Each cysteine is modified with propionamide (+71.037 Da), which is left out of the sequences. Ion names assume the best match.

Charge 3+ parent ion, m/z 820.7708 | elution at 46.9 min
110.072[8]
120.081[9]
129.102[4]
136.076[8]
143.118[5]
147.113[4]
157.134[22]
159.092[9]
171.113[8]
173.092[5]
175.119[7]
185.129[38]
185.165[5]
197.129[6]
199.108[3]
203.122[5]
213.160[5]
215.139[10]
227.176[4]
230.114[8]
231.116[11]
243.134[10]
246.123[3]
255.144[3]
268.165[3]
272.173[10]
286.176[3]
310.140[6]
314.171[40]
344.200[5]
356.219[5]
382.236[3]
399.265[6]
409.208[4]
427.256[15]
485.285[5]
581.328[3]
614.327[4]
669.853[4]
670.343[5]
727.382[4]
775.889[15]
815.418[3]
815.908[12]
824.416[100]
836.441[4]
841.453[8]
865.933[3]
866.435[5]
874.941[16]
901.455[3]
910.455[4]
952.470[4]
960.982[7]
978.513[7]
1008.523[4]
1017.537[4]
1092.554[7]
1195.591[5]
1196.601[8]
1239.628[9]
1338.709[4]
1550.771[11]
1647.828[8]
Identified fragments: 110.072 imm. H; 120.081 imm. F; 157.134 a2; 171.113 internal-TP-CO; 173.092 internal-TA; 175.119 y1; 185.129 b2; 197.129 internal-VP; 199.108 internal-TP; 215.139 internal-LT; 227.176 internal-IL; 243.134 internal-LE; 255.144 y2-NH3; 272.173 y2; 286.176 a3; 310.140 internal-PPD; 314.171 b3; 356.219 internal-LEI; 409.208 internal-PPDV; 427.256 b4; 485.285 y4; 614.327 y5; 669.853 y11++; 775.889 y13++; 815.418 y14-H2O++; 815.908 y14-NH3++; 824.416 y14++; 841.453 y7; 865.933 y15-H2O++; 866.435 y15-NH3++; 874.941 y15++; 901.455 y16-H2O++; 910.455 y16++; 952.470 y17-NH3++; 960.982 y17++; 978.513 y8; 1008.523 y18-H2O++; 1092.554 y9; 1239.628 y10; 1550.771 y13; 1647.828 y14
Putative peptide: ALEILTATPPDVFNHNLENVPR
Reliability: 0.50
Alternative assignments: ALEIITATPPDVFNHNLENVPR, 0.50
These differ only by I and L, which have the same mass.
Observed mass: 2459.291 Da

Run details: Protein digestion was performed with trypsin. Instrument used: Q Exactive.